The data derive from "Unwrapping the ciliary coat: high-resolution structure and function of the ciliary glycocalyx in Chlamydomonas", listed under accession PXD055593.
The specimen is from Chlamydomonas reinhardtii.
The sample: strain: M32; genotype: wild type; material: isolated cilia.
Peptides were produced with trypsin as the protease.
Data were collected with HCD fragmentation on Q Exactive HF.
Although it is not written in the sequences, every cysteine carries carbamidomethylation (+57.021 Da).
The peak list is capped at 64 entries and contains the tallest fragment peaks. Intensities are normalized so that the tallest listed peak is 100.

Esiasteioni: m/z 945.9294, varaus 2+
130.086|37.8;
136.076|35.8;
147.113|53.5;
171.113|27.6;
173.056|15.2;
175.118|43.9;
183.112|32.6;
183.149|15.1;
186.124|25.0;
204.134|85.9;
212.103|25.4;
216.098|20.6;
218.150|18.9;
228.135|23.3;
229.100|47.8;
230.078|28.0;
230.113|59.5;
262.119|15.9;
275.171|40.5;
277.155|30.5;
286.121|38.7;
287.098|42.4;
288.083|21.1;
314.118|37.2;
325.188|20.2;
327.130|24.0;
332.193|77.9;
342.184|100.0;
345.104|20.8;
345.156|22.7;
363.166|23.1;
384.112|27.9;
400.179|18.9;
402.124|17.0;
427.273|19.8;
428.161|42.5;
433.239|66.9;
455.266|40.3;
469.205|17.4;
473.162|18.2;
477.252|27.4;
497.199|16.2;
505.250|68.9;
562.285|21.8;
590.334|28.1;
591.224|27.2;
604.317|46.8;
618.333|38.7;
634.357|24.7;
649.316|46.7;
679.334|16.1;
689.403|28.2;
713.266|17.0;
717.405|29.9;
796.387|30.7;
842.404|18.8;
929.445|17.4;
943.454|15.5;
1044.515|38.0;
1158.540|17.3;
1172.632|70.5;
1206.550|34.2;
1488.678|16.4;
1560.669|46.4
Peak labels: 147.113 [y1+] | 204.134 [y2+] | 275.171 [y3+] | 332.193 [y4+] | 433.239 [y5+] | 562.285 [y6+] | 649.316 [y7+] | 796.387 [y8+] | 943.454 [y9+] | 1044.515 [y10+] | 1158.540 [y11+] | 171.113 [b2+] | 228.135 [b3+] | 400.179 [b5+] | 130.086 [y1-NH3+] | 186.124 [y2-H2O+] | 497.199 [b6-H2O+] | 212.103 [internal TGA-H2O] | 230.078 [internal GGD] | 230.113 [internal TGA] | 287.098 [internal GGGD] | 288.083 [internal GDD] | 345.104 [internal GGDD] | 345.156 [internal FNT-H2O] | 363.166 [internal FNT]
Peptide matches:
1. IGGGDDAFNTFFSETGAGK | 99%
Modifications: none | Elemental formula: C83H119N21O30 | Monoisotopic mass: 1889.8432 Da | Mass error: +0.6 ppm | Intensity explained: 42% | Bonds covered: 14 of 18 | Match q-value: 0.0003 | Measured neutral mass: 1889.844 Da | Peptide ends: one end was not made by the enzyme | Stretches of unproven order: I1-G2, G4-D5, D6-F8